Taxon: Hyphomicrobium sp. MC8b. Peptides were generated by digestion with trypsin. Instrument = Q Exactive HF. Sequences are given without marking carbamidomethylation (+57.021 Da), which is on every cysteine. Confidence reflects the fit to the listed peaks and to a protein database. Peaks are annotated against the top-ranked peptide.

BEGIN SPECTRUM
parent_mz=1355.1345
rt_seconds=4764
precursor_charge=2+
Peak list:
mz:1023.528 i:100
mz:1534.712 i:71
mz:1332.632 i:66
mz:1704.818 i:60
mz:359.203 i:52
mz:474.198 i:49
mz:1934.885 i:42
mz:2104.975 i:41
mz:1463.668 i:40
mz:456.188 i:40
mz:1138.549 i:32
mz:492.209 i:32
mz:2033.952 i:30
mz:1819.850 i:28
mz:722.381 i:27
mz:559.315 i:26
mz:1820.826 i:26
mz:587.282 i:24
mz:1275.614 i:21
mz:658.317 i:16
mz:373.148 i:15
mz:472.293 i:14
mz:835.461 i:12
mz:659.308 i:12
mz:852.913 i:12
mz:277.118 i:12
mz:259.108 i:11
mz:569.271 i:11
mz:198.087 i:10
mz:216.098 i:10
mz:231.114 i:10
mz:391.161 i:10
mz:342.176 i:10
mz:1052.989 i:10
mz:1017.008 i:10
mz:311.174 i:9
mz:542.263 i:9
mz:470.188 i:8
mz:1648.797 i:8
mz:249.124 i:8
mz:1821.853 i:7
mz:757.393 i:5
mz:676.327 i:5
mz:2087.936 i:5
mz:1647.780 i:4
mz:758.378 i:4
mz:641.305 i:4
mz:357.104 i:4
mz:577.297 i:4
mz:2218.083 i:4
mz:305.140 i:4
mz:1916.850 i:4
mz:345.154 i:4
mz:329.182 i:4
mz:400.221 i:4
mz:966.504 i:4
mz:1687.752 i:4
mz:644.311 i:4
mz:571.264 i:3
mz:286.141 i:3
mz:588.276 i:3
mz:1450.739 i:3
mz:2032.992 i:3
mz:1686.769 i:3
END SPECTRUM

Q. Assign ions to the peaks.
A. 359.203 -> y3; 472.293 -> y4; 559.315 -> y5; 722.381 -> y6; 835.461 -> y7; 966.504 -> y8; 1023.528 -> y9; 1138.549 -> y10; 1275.614 -> y11; 1332.632 -> y12; 1463.668 -> y13; 1534.712 -> y14; 1647.780 -> y15; 1704.818 -> y16; 852.913 -> y16²⁺; 1819.850 -> y17; 1934.885 -> y18; 2033.952 -> y19; 2104.975 -> y20; 1052.989 -> y20²⁺; 2218.083 -> y21; 277.118 -> b2; 391.161 -> b3; 492.209 -> b4; 676.327 -> b6; 342.176 -> y3-NH3; 1916.850 -> y18-H2O; 2087.936 -> y20-NH3; 259.108 -> b2-H2O; 373.148 -> b3-H2O; 474.198 -> b4-H2O; 587.282 -> b5-H2O; 658.317 -> b6-H2O; 659.308 -> b6-NH3; 757.393 -> b7-H2O; 758.378 -> b7-NH3; 249.124 -> a2; 198.087 -> int(NT-H2O); 216.098 -> int(NT); 286.141 -> int(AVD); 311.174 -> int(NTI-H2O); 329.182 -> int(NTI); 400.221 -> int(NTIA); 1648.797 -> y15 13C

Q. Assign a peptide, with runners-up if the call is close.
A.
1. EFNTIAVDDGIAMGHDGMLYSLPSR (99%)

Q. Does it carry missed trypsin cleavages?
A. No missed cleavages.

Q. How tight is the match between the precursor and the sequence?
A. Compared with the calculated m/z (1355.1360), the error amounts to -1.1 ppm.

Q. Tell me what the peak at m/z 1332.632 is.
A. Ion: y12. m/z: 1332.632. Corresponds to the last 12 residues (GHDGMLYSLPSR), charge 1+.

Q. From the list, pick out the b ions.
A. b2, b3, b4 and b6.